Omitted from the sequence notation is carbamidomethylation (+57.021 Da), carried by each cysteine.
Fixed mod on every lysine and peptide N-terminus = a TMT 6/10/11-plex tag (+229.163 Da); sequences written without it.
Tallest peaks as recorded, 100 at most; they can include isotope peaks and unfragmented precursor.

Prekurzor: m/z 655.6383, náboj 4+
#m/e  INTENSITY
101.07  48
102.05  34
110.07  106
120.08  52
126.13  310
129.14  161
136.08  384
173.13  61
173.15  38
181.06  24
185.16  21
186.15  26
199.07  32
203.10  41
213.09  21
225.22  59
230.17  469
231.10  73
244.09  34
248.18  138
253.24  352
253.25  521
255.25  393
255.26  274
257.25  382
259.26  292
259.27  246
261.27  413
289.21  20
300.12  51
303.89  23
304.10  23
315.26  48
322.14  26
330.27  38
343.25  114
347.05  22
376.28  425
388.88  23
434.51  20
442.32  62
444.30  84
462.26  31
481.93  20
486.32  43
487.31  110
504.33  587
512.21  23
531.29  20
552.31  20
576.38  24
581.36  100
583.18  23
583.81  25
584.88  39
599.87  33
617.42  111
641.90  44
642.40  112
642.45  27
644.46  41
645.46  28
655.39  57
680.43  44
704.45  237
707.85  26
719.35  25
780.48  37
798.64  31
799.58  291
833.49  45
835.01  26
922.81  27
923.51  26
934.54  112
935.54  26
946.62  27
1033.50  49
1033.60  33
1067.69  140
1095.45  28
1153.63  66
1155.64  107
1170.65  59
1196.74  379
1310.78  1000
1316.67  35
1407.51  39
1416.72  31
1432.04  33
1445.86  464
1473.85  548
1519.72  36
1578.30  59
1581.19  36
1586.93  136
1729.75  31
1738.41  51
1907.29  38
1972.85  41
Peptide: LVKPGNENYLVTESIQK
How sure: confident
Modifications: only the fixed ones
Chemical formula: C110[13C]12H202N25[15N]3O34
Theoretical neutral mass: 2618.5252 Da
Precursor mass error: -0.4 ppm
Matched intensity: 55%
From protein: Peptidase M24 domain-containing protein (MGAL_10B088931, A0A8B6DFV3)
Organism: Mytilus galloprovincialis
Order taken from the database: P4-N6
What each peak is: 376.28 is y1; 504.33 is y2; 617.42 is y3; 704.45 is y4; 833.49 is y5; 934.54 is y6; 1033.60 is y7; 343.25 is b1; 442.32 is b2; 799.58 is b3; 1067.69 is b6; 1196.74 is b7; 1310.78 is b8; 1473.85 is b9; 1586.93 is b10; 486.32 is y2-H2O; 487.31 is y2-NH3; 315.26 is a1; 1445.86 is a9; 203.10 is internal-TE-CO; 213.09 is internal-TE-H2O; 231.10 is internal-TE; 244.09 is internal-NE; 512.21 is internal-PGNEN; 101.07 is imm(Q); 102.05 is imm(E); 136.08 is imm(Y); 230.17 is whole tag; 126.13 is reporter; 129.14 is reporter; 935.54 is y6 13C

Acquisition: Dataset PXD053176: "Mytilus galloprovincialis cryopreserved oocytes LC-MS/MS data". In terms of species, the sample is from Mytilus galloprovincialis. Recorded for this sample: material: oocytes; multiplexed conditions: seawater control, DMSO 1.5 M, ethylene glycol 1.5 M, each cryoprotectant with flash freezing or monitored slow freezing; fraction: 6. Cleaved with trypsin. Which instrument? LTQ Orbitrap Elite.